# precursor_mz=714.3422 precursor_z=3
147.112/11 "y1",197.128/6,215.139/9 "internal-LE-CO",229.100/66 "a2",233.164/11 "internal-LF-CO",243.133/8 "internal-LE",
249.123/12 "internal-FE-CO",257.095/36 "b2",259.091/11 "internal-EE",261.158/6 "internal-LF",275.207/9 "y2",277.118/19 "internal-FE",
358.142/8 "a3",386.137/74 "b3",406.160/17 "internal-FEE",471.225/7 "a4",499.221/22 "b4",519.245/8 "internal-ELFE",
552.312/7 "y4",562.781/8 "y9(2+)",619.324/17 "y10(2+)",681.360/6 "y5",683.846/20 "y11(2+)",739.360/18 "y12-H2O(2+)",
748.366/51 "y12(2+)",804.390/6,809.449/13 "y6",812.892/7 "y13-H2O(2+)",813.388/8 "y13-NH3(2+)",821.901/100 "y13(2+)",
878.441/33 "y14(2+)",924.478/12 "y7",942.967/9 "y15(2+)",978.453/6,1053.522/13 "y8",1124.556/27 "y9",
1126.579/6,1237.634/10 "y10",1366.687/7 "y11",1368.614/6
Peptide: C[+39.9949]LELFEELAEDKENYKK
Probability: 75%
Measured neutral mass: 2140.005 Da

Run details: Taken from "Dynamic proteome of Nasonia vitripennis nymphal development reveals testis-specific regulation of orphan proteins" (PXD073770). Sample origin: Nasonia vitripennis. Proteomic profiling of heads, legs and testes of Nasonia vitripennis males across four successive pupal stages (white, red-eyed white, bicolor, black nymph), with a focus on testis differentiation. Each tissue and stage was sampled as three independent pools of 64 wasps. Enzyme used for proteolysis: trypsin. Run on Q Exactive HF.